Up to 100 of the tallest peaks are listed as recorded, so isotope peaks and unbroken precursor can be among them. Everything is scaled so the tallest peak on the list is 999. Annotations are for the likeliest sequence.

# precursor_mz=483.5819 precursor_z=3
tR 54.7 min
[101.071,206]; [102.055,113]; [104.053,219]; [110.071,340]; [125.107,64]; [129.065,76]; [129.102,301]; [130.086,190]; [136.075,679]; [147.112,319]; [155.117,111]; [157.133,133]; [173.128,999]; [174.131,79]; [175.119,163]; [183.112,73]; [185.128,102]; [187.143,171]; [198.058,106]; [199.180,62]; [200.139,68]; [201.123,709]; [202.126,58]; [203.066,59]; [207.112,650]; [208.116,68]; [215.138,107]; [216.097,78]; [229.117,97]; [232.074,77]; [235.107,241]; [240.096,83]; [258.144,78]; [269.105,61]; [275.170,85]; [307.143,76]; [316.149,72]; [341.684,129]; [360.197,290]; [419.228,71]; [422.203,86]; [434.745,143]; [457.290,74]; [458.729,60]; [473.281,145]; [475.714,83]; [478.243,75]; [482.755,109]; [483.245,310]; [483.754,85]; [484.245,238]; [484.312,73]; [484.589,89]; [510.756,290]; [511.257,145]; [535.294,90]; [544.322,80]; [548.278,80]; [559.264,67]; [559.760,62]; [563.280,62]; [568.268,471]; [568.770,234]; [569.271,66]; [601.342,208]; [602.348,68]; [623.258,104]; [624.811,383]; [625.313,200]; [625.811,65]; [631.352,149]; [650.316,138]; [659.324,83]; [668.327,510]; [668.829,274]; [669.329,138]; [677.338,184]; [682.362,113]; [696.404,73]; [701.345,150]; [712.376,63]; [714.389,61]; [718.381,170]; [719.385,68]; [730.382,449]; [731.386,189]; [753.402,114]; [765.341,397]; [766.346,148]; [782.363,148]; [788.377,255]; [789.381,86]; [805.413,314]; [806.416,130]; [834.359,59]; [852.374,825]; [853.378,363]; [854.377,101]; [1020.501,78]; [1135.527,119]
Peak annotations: 147.112 is y1+; 457.290 is y4+; 544.322 is y5+; 631.352 is y6+; 718.381 is y7+; 805.413 is y8+; 1020.501 is y10+; 510.756 is y10++; 1135.527 is y11+; 568.268 is y11++; 624.811 is y12++; 668.327 is y13++; 201.123 is b2+; 129.102 is y1-H2O+; 130.086 is y1-NH3+; 458.729 is y9-NH3++; 559.264 is y11-H2O++; 659.324 is y13-H2O++; 183.112 is b2-H2O+; 173.128 is a2+; 316.149 is internal SID; 101.071 is immonium Q; 174.131 is a2+ iso1; 202.126 is b2+ iso1; 511.257 is y10++ iso1; 568.770 is y11++ iso1; 569.271 is y11++ iso2; 625.313 is y12++ iso1; 625.811 is y12++ iso2; 668.829 is y13++ iso1; 669.329 is y13++ iso2; 719.385 is y7+ iso1; 806.416 is y8+ iso1
Candidates:
  LSIDSQSSSSGPRK [near certain, 99%]
Modifications: none
Elemental formula: C58H101N19O24
Source protein: Paired box protein Pax-8 (PAX8, Q06710)
Organism: Homo sapiens
Measured neutral mass: 1447.724 Da
Residues the ladder does not order: S5-Q6, G11-R13

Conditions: Taxon: Homo sapiens. Sample details: material: primary fallopian tube epithelial cells. The proteins underwent trypsin digestion. MS/MS fragmentation: HCD.